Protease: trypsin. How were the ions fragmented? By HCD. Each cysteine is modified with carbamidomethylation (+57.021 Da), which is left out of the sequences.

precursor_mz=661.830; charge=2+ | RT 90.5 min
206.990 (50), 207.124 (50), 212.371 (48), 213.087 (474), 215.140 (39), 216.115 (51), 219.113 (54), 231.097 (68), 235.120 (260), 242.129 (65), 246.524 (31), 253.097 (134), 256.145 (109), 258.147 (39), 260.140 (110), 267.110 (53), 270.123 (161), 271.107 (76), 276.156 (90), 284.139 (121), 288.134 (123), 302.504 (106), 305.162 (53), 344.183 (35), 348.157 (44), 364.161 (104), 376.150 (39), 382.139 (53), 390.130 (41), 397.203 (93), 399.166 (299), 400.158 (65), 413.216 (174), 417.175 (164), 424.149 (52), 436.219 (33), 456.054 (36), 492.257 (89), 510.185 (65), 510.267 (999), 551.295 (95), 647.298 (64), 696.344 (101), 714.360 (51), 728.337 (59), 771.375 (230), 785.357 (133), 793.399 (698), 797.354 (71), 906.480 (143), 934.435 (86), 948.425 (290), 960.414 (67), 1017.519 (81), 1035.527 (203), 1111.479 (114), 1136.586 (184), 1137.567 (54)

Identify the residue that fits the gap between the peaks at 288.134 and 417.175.
Difference 129.041, in line with glutamate (E) (residue mass 129.043).

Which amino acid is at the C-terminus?
K (lysine).

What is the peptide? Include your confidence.
WTELPWPHEK
Estimated probability: 0.99
Also possible: none found

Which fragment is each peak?
  207.124 internal PH-CO
  213.087 internal TE-H2O
  231.097 internal TE
  235.120 internal PH
  256.145 internal PW-CO
  258.147 y_2-H2O
  260.140 a_2
  267.110 internal HE
  270.123 b_2-H2O
  276.156 y_2
  284.139 internal PW
  288.134 b_2
  344.183 internal TEL
  364.161 internal PHE
  397.203 y_6++
  399.166 b_3-H2O
  413.216 y_3
  417.175 b_3
  492.257 y_4-H2O
  510.267 y_4
  647.298 internal PWPHE
  696.344 y_5
  793.399 y_6
  906.480 y_7
  1017.519 y_8-H2O
  1035.527 y_8
  1136.586 y_9